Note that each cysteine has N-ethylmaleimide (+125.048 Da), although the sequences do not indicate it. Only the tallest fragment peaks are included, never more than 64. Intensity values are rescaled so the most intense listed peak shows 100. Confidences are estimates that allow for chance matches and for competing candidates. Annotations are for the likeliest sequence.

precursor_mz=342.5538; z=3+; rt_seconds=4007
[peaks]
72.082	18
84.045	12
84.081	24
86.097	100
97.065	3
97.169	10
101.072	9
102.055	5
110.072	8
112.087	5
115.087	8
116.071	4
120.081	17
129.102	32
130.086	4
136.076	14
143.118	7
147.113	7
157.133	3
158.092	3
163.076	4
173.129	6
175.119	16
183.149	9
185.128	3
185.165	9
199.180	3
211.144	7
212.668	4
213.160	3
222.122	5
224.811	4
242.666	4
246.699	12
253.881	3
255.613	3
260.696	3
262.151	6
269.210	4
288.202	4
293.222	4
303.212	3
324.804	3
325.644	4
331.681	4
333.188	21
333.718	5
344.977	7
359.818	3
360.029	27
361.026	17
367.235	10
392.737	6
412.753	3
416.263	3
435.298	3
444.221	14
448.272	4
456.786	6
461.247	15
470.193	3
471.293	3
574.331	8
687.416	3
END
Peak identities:
175.119  y1
262.151  y2
333.188  y3
461.247  y4
574.331  y5
687.416  y6
392.737  y7++
456.786  y8++
158.092  y1-NH3
444.221  y4-NH3
222.122  y4-H2O++
448.272  y8-NH3++
435.298  b4-NH3
84.045  Q-NH3 immonium
84.081  K-NH3 immonium
86.097  L/I immonium
101.072  Q immonium
112.087  R-NH3 immonium
Candidate peptides:
1. LKPLLQASR: 0.99
Elemental formula: C46H84N14O12 | Matched intensity: 45% | Protein: Protein xmas (xmas, Q9U3V9) | Location: 994-1002 | Species: Drosophila melanogaster | Neutral mass: 1024.640 Da | Order not fixed by the main ion series: none

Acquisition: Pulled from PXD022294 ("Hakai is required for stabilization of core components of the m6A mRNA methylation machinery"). Organism(s): Drosophila melanogaster. Conditions of this sample: strain: S2R+; material: cells; genotype: control knockdown (lacZ dsRNA). Digest: trypsin. Recorded with HCD fragmentation (instrument: Q Exactive Plus).